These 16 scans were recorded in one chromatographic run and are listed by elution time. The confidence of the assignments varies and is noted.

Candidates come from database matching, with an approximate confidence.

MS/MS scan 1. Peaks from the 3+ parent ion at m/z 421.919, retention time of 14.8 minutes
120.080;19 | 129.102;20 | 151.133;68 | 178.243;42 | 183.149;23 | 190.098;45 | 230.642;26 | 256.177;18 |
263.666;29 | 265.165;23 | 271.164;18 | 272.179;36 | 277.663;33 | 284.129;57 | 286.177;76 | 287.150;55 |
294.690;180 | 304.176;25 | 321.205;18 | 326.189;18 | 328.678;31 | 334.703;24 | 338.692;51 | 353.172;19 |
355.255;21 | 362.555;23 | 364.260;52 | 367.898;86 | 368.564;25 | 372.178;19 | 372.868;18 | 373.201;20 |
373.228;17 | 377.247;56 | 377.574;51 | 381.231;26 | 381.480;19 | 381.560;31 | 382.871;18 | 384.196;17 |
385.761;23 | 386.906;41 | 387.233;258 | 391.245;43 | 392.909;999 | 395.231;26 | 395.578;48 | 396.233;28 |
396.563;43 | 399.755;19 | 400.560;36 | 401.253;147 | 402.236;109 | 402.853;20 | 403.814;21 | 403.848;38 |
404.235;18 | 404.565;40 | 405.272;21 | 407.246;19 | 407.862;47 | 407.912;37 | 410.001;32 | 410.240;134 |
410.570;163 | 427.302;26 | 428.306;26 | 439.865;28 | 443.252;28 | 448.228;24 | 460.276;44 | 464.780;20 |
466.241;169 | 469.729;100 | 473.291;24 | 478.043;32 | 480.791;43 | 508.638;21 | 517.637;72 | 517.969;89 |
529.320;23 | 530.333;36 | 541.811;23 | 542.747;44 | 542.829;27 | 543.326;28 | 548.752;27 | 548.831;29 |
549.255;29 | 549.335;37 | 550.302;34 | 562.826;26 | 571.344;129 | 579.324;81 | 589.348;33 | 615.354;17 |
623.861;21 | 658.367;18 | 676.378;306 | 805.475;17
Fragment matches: 676.378 y6 | 294.690 b4²⁺ | 466.241 y4 | 571.344 b4-NH3 | 579.324 y5 | 286.177 b4-NH3²⁺ | 287.150 b2-NH3 | 338.692 y6²⁺ | 460.276 b3 | 480.791 y8²⁺ | 391.245 b6-NH3²⁺ | 543.326 b8-NH3²⁺ iso1 | 443.252 b3-NH3 | 542.829 b8-NH3²⁺ | 230.642 b3²⁺ | 304.176 b2 | 448.228 y4-H2O | 334.703 b5-NH3²⁺ | 473.291 b7²⁺ | 464.780 b7-NH3²⁺ | 399.755 b6²⁺ | 120.080 imm(F) | 658.367 y6-H2O
Proposed sequence: FRRKPLFRGS - 99%

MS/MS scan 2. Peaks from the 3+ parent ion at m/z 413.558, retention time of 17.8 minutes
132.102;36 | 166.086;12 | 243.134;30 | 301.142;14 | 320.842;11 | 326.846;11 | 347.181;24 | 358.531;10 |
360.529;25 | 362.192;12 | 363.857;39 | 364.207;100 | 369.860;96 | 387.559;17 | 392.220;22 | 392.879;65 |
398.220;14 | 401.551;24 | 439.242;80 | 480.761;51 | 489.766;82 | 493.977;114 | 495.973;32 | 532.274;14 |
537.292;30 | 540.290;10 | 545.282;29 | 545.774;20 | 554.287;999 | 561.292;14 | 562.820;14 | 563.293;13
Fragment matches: 554.287 b9²⁺ | 489.766 b8²⁺ | 439.242 b7²⁺ | 480.761 b8-H2O²⁺ | 132.102 y1 | 243.134 y2-H2O | 545.282 b9-H2O²⁺ | 347.181 b5²⁺ | 545.774 b9-NH3²⁺ | 362.192 y3
Proposed sequence: REHNRLATEL - 85%

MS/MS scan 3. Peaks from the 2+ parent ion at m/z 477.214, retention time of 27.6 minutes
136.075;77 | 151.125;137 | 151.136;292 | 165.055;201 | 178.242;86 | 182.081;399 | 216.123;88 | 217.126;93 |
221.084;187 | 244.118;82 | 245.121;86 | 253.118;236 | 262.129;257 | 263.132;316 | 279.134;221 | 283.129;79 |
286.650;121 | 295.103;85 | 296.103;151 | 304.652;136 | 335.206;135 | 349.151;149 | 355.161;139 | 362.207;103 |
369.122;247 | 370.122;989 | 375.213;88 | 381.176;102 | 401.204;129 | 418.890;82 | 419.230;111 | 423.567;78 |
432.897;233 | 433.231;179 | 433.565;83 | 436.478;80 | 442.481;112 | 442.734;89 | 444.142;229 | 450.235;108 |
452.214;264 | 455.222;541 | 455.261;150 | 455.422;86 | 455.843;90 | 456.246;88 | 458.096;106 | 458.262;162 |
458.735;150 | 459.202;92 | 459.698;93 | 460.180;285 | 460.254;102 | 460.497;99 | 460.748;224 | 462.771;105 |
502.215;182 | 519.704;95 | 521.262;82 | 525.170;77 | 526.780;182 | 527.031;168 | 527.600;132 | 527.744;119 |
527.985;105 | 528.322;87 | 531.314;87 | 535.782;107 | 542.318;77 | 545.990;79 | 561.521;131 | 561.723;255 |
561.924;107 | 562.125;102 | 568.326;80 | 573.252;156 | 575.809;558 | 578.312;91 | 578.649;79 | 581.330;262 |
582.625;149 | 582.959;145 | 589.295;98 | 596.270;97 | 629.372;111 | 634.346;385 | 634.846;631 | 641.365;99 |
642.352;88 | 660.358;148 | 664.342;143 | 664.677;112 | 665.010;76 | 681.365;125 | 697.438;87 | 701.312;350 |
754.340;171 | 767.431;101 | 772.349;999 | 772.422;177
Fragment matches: 772.349 b9 | 182.081 y1 | 701.312 b8 | 452.214 y5 | 253.118 y2 | 502.215 b5 | 754.340 b9-H2O | 573.252 b6 | 381.176 y4 | 596.270 y7 | 136.075 imm(Y)
Proposed sequence: EEVGSAGAAY - 99%

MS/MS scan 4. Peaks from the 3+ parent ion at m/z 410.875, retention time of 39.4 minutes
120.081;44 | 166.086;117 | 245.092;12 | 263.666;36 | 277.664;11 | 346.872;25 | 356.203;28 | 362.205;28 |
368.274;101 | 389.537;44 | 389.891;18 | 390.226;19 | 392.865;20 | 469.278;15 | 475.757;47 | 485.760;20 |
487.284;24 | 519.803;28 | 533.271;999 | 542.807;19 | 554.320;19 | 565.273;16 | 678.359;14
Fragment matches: 533.271 b9²⁺ | 166.086 y1 | 475.757 b8²⁺ | 120.081 imm(F)
Proposed sequence: ARIELHETDF - 60%

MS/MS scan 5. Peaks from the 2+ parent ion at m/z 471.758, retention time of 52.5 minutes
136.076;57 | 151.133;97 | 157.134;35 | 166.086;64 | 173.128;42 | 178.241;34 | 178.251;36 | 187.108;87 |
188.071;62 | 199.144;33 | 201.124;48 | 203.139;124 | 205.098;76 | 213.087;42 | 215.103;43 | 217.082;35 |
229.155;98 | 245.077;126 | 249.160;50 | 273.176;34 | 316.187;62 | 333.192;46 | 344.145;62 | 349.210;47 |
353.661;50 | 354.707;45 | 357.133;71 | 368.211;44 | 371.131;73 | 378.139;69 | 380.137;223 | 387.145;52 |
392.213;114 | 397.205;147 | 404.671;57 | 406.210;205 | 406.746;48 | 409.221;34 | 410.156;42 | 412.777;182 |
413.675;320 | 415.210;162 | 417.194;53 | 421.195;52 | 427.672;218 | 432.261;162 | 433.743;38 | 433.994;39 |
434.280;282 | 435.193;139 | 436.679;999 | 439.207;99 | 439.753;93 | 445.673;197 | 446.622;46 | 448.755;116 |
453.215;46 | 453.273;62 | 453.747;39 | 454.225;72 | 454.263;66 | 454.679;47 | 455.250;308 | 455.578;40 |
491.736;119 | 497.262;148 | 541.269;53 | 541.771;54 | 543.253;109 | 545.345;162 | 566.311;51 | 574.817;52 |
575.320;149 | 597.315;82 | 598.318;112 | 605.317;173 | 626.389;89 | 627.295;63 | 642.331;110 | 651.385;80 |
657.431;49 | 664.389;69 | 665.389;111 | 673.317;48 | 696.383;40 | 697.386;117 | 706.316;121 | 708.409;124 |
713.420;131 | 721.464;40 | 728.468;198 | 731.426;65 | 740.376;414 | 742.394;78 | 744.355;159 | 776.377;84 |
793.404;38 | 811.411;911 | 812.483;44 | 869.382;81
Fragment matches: 811.411 b8 | 740.376 b7 | 406.210 b8²⁺ | 397.205 b8-H2O²⁺ | 203.139 y2 | 742.394 y7 | 627.295 b6 | 201.124 b2 | 173.128 a2 | 793.404 b8-H2O | 409.221 b4
Proposed sequence: SLAHSMLAI - 95%

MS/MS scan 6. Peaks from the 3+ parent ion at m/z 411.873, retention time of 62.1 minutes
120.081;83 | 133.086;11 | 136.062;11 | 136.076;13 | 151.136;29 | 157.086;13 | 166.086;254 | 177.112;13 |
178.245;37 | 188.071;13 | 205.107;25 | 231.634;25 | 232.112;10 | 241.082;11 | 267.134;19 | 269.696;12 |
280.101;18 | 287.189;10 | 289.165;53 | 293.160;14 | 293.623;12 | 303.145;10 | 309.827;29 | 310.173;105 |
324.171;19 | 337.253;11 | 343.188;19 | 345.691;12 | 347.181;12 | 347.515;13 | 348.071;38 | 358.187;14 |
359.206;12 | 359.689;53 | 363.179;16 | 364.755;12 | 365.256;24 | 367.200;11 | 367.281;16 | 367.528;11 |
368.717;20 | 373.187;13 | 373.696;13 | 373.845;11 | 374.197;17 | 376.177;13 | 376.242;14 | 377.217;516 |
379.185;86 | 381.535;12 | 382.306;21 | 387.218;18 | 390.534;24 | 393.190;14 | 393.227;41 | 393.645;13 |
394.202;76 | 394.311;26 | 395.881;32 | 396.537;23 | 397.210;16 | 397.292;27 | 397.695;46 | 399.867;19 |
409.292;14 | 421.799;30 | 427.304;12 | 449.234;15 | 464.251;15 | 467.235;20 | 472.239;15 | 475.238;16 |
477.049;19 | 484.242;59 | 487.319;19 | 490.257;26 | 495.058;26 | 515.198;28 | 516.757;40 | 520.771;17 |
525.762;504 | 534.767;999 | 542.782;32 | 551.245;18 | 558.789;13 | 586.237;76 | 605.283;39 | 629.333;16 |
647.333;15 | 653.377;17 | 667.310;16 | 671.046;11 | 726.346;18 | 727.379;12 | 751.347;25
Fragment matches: 534.767 b8²⁺ | 525.762 b8-H2O²⁺ | 166.086 y1 | 120.081 imm(F) | 484.242 b7²⁺ | 605.283 b4 | 490.257 b3 | 343.188 b2 | 267.134 y2 | 726.346 y6-H2O | 475.238 b7-H2O²⁺ | 629.333 y5 | 464.251 int KSFT | 358.187 b5-H2O²⁺ | 303.145 b4²⁺
Proposed sequence: RWFDKSFTF - 99%

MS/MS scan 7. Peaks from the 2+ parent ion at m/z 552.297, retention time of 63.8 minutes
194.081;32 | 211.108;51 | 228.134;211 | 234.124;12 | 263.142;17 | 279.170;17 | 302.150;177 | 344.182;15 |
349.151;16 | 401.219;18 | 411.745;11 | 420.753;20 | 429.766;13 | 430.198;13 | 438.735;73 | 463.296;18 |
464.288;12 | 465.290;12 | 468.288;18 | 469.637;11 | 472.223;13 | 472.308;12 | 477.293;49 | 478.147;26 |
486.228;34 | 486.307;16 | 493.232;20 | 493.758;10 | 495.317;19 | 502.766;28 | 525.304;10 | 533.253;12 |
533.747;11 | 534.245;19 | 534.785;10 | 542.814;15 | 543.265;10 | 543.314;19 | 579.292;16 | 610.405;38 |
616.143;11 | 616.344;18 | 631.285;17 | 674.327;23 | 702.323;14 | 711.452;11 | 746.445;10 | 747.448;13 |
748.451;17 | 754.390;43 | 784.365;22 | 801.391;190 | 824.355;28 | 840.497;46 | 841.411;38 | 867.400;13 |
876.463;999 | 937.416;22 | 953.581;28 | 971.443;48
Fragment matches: 876.463 y7 | 228.134 b2 | 438.735 y7²⁺ | 211.108 b2-NH3 | 502.766 y8²⁺ | 579.292 y4 | 525.304 b5 | 493.758 y8-H2O²⁺
Proposed sequence: VQPSLFYHL - 90%

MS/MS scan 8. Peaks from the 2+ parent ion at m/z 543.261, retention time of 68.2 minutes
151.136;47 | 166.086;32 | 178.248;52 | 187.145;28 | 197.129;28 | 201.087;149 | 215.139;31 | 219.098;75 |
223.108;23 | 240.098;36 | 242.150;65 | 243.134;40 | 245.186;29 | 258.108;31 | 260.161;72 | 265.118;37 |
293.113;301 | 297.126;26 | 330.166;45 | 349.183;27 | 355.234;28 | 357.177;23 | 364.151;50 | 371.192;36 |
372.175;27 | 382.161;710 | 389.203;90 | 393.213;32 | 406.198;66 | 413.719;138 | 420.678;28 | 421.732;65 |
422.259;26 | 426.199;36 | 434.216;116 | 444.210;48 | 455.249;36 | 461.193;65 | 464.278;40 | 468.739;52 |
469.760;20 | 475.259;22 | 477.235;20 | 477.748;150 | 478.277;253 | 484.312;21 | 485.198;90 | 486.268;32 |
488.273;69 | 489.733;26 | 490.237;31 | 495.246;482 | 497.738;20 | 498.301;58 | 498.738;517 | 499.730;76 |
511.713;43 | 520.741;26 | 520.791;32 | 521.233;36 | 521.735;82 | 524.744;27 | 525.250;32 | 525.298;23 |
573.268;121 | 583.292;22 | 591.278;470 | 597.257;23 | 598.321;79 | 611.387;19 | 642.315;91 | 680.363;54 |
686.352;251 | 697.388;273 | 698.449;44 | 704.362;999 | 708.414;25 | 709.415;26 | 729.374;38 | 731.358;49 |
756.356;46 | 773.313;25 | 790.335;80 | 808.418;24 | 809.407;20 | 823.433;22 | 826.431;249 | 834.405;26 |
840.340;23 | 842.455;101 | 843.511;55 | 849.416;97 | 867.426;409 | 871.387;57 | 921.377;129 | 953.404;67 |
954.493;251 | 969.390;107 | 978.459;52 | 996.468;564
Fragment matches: 704.362 b7 | 382.161 y3 | 996.468 b9 | 495.246 y4 | 591.278 b6 | 867.426 b8 | 293.113 int YE | 686.352 b7-H2O | 201.087 y2-H2O | 573.268 b6-H2O | 849.416 b8-H2O | 642.315 y5 | 219.098 y2 | 406.198 int IYE | 871.387 y8 | 978.459 b9-H2O | 364.151 y3-H2O | 444.210 b5 | 756.356 y7 | 330.166 b3 | 265.118 int YE-CO | 426.199 b5-H2O | 215.139 b2 | 197.129 b2-H2O | 187.145 a2 | 477.235 y4-H2O
Proposed sequence: TLDGGFIYEA - 99%
Apparently also in the isolation window: QLLDQVEQI (2+, m/z 543.30): 242.150 b2 | 260.161 y2 | 355.234 b3 | 389.203 y3 | 488.273 y4 | 598.321 b5 | 697.388 b6 | 731.358 y6 | 826.431 b7 | 954.493 b8

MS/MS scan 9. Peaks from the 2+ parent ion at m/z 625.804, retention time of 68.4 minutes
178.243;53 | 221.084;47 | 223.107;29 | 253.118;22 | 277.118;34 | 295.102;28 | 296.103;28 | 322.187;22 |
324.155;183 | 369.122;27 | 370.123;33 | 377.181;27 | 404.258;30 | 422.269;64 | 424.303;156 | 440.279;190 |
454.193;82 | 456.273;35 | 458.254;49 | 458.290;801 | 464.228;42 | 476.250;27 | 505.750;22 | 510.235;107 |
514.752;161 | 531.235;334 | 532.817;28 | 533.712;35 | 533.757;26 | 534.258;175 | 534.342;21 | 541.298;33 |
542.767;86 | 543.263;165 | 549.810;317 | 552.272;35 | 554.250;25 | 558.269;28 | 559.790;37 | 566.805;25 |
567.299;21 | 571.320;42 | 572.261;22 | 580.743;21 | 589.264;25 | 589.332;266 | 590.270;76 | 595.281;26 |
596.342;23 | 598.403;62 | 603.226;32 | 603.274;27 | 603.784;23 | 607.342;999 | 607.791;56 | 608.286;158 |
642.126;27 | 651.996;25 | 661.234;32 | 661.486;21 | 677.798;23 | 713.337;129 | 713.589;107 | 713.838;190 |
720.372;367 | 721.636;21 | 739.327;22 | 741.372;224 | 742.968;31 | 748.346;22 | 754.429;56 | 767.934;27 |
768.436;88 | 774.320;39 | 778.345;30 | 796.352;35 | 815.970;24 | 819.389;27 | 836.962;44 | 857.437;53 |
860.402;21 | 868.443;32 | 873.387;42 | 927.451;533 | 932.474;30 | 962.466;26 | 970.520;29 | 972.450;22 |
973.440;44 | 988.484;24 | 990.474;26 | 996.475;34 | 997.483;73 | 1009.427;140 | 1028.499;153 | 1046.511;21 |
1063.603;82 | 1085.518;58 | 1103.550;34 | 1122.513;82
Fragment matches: 927.451 b7 | 720.372 y6 | 531.235 b4 | 741.372 b6 | 324.155 y3 | 534.258 b9-H2O²⁺ | 543.263 b9²⁺ | 514.752 b8²⁺ | 1028.499 b8 | 510.235 y4 | 1085.518 b9 | 464.228 b7²⁺ | 223.107 y2 | 505.750 b8-H2O²⁺
Proposed sequence: NRMEPLWTGF - 99%

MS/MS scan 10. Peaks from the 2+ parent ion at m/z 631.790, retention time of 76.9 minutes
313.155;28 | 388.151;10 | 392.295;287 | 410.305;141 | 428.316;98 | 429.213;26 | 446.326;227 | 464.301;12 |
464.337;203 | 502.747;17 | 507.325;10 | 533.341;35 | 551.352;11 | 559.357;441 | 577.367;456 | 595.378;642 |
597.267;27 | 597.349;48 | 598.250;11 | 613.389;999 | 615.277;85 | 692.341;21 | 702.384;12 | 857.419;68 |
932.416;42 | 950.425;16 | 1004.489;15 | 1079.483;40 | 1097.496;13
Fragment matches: 857.419 y7 | 932.416 b8-H2O | 1079.483 b9-H2O | 313.155 y2 | 429.213 y7²⁺ | 502.747 y8²⁺ | 950.425 b8 | 1004.489 y8 | 1097.496 b9 | 388.151 b3-H2O
Proposed sequence: EEFPDKGFFF - 90%

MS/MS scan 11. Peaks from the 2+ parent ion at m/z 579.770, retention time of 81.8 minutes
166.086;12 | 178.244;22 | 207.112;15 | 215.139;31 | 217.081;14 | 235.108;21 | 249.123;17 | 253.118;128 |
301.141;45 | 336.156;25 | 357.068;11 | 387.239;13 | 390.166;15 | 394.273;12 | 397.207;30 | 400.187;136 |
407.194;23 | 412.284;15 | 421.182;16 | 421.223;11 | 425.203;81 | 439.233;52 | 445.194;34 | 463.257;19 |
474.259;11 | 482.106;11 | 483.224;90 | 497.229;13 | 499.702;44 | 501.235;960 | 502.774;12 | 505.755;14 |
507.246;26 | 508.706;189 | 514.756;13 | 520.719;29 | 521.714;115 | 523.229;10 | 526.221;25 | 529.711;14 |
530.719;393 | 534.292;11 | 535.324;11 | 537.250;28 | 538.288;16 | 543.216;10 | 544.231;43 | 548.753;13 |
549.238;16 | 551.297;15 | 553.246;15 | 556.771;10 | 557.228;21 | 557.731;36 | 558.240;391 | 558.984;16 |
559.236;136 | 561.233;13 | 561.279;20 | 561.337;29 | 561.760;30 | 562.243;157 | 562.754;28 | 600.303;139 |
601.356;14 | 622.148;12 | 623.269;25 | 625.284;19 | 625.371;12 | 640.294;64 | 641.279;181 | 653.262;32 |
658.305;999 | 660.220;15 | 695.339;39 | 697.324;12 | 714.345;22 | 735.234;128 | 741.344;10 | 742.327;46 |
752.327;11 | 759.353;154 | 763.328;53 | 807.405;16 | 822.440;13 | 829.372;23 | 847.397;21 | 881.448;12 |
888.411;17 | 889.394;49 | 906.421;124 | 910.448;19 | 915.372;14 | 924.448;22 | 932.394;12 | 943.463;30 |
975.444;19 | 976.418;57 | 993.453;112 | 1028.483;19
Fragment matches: 658.305 b6 | 501.235 y4 | 641.279 b6-NH3 | 759.353 b7 | 600.303 y5 | 400.187 y3 | 559.236 b5 | 253.118 y2 | 906.421 b8 | 993.453 b9 | 483.224 y4-H2O | 640.294 b6-H2O | 976.418 b9-NH3 | 889.394 b8-NH3 | 742.327 b7-NH3 | 445.194 b4 | 336.156 int TFS | 829.372 y7 | 714.345 y6 | 924.448 y8-H2O | 235.108 y2-H2O | 975.444 b9-H2O | 888.411 b8-H2O | 249.123 int TF | 217.081 b2 | 166.086 y1 | 697.324 y6-NH3 | 741.344 b7-H2O
Proposed sequence: SELDNVTFSF - 99%

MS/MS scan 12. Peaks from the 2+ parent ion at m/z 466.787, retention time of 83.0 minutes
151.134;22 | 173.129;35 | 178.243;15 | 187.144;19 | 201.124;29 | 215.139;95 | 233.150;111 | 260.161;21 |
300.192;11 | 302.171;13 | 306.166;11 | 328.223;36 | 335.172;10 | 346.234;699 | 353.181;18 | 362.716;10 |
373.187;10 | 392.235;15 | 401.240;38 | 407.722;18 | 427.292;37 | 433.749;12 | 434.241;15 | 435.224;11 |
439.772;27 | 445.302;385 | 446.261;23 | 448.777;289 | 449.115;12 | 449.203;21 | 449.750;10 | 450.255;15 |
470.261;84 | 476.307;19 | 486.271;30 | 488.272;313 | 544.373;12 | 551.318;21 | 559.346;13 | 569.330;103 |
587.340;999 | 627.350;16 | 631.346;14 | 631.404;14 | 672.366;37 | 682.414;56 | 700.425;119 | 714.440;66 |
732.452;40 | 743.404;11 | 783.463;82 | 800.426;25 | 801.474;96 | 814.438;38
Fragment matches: 587.340 b6 | 346.234 y3 | 445.302 y4 | 488.272 b5 | 700.425 b7 | 233.150 y2 | 569.330 b6-H2O | 801.474 b8 | 215.139 y2-H2O | 470.261 b5-H2O | 783.463 b8-H2O | 714.440 y7-H2O | 682.414 b7-H2O | 732.452 y7 | 401.240 int LTSV | 427.292 y4-H2O | 328.223 y3-H2O | 173.129 a2 | 201.124 b2 | 631.404 y6 | 559.346 a6 | 302.171 b3 | 544.373 y5
Proposed sequence: SLTSVVLTL - 99%

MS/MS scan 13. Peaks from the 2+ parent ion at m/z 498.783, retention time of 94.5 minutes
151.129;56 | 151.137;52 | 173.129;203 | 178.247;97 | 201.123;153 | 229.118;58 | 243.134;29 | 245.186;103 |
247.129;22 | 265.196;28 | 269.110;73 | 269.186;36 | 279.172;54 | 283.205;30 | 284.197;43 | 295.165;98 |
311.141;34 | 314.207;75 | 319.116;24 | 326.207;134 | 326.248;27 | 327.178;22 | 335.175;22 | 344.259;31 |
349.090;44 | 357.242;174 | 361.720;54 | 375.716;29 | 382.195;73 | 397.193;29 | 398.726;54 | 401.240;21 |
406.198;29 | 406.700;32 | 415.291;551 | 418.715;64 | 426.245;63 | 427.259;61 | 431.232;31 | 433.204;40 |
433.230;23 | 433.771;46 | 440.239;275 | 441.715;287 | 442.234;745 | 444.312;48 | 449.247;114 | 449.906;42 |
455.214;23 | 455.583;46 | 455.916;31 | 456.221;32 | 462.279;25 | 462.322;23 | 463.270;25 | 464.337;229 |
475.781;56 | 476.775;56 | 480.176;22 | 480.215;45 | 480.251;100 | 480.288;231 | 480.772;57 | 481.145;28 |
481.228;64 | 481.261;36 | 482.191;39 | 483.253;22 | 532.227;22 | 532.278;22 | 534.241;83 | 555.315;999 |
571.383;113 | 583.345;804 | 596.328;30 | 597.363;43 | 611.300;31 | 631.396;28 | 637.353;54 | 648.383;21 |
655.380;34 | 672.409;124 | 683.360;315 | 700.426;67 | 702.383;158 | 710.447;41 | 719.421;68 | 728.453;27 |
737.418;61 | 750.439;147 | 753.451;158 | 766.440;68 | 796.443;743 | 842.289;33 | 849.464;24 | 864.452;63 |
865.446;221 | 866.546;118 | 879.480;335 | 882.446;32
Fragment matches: 796.443 y7 | 683.360 y6 | 173.129 a2 | 201.123 b2 | 314.207 b3 | 382.195 y3 | 597.363 b6-H2O | 596.328 y5 | 401.240 b4
Proposed sequence: LSLSTLYSL - 85%
Apparently also in the isolation window: ALIEGVGILL (2+, m/z 499.32): 245.186 y2 | 415.291 y4 | 571.383 y6 | 583.345 b6 | 700.426 y7 | 753.451 b8

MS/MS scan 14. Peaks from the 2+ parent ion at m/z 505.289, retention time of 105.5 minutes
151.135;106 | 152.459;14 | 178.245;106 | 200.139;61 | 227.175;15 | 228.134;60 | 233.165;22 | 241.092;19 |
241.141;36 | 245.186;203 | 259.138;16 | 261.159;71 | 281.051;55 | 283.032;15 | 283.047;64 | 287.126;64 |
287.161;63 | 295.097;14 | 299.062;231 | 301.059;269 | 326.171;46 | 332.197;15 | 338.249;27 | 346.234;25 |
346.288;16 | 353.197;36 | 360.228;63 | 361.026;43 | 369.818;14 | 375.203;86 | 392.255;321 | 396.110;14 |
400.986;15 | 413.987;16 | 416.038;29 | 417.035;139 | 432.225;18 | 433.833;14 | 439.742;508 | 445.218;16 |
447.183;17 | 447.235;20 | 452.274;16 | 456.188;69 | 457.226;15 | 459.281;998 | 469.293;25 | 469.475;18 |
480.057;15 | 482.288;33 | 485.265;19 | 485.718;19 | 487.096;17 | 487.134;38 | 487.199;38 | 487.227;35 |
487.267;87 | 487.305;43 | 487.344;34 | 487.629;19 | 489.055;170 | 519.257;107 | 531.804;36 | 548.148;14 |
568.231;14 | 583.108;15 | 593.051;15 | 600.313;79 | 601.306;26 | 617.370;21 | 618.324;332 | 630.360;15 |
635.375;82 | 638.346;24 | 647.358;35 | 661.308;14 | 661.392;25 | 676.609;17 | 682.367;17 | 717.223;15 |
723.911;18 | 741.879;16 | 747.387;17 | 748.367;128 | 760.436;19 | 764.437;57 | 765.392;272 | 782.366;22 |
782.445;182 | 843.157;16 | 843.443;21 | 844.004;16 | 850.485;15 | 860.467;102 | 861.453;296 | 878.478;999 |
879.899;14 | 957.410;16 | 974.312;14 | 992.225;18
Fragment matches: 878.478 b8 | 618.324 b6 | 392.255 y3 | 861.453 b8-NH3 | 765.392 b7 | 245.186 y2 | 782.445 y7 | 748.367 b7-NH3 | 519.257 b5 | 860.467 b8-H2O | 375.203 b3 | 635.375 y6 | 600.313 b6-H2O | 261.159 int LF | 360.228 int VFL | 200.139 a2 | 228.134 b2 | 764.437 y7-H2O | 233.165 int LF-CO | 617.370 y6-H2O | 432.225 b4 | 747.387 b7-H2O | 227.175 y2-H2O | 850.485 a8
Proposed sequence: NLFGSVFLI - 99%

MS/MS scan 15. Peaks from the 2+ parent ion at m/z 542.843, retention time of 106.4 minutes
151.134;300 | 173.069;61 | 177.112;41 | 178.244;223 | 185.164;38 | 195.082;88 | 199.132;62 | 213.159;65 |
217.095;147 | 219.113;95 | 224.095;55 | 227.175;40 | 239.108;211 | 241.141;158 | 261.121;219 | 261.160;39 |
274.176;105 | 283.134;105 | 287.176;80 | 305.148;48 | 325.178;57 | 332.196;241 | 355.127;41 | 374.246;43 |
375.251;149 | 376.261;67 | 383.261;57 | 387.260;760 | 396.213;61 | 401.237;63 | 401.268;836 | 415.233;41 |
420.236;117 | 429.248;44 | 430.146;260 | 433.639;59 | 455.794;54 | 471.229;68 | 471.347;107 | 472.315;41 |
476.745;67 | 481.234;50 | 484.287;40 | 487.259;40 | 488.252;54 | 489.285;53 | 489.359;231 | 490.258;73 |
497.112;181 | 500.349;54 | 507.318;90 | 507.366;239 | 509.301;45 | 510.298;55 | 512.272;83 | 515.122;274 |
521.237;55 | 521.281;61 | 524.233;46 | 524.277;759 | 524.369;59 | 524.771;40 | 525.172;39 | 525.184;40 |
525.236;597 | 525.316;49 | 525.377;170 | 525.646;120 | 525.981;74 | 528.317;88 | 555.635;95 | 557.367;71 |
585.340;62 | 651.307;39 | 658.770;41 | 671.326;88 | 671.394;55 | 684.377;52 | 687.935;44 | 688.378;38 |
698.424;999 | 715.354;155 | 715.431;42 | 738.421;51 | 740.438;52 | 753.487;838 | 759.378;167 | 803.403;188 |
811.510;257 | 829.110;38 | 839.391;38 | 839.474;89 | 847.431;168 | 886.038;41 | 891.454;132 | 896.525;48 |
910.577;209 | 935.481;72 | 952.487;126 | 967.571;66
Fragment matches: 698.424 b7 | 753.487 y8 | 387.260 y4 | 811.510 b8 | 332.196 b3 | 910.577 b9 | 274.176 y3 | 219.113 b2 | 528.317 b5 | 557.367 y6 | 585.340 b6 | 500.349 y5 | 429.248 b4
Proposed sequence: FALPVGLIVGV - 99%

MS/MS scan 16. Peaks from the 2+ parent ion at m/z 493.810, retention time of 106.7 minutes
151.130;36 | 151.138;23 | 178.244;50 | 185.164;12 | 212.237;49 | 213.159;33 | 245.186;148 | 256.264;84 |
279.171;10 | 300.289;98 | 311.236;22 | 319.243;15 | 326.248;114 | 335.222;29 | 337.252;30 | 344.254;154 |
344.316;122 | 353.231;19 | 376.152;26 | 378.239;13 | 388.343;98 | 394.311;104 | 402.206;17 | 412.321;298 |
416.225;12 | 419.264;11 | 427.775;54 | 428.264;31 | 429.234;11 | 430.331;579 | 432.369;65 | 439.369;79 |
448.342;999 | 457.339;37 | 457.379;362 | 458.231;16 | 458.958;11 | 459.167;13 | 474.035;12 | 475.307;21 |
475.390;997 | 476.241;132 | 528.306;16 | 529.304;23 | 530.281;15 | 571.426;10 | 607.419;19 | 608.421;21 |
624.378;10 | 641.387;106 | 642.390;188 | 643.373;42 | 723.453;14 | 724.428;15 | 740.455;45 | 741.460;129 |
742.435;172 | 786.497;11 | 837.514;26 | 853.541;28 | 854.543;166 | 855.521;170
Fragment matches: 742.435 b7 | 855.521 b8 | 344.254 y3 | 245.186 y2 | 643.373 b6 | 457.339 y4 | 837.514 b8-H2O | 724.428 b7-H2O | 530.281 b5 | 786.497 y7 | 429.234 b4
Proposed sequence: SLLDTLVLL - 90%

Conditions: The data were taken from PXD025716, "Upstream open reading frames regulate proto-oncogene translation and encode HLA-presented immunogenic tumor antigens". Taxonomy: Homo sapiens. Experimental condition: material: CD34-enriched hematopoietic progenitor cells from mobilized blood; clinical group: benign (no hematological malignancy); extract: HLA class I peptides (W6/32 immunoaffinity); method: nano-LC-MS/MS, Orbitrap Fusion Lumos, CID, positive. The workflow contained no protease digestion step. Fragment ions were generated by CID.